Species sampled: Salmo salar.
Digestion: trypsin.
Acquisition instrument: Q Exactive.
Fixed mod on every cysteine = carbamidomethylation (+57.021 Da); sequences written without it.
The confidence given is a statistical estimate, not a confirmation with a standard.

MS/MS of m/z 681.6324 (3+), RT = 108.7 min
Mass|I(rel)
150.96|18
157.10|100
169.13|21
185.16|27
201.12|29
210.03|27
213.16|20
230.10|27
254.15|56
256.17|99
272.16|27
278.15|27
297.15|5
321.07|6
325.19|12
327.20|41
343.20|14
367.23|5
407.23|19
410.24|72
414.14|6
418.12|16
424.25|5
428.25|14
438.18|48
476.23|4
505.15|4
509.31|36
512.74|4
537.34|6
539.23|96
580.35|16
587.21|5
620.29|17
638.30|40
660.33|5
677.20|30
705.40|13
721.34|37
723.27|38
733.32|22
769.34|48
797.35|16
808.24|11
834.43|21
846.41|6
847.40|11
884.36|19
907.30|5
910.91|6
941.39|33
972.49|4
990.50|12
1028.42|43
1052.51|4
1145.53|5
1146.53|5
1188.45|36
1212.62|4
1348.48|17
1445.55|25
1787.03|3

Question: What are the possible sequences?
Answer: (+43.01)-IVATVAPCCSGDMVTCMK [0.90]

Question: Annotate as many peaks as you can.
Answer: 157.10 = b1, 201.12 = int(TV), 254.15 = int(VAT-H2O), 256.17 = b2, 272.16 = int(VAT), 278.15 = y2, 321.07 = int(CC), 327.20 = b3, 343.20 = int(ATVA), 410.24 = b4-H2O, 418.12 = int(PCC), 428.25 = b4, 438.18 = y3, 505.15 = int(PCCS), 509.31 = b5-H2O, 539.23 = y4, 580.35 = b6-H2O, 620.29 = y5-H2O, 638.30 = y5, 677.20 = int(PCCSGD), 723.27 = y12^2, 769.34 = y6, 941.39 = y8, 1028.42 = y9, 1188.45 = y10, 1348.48 = y11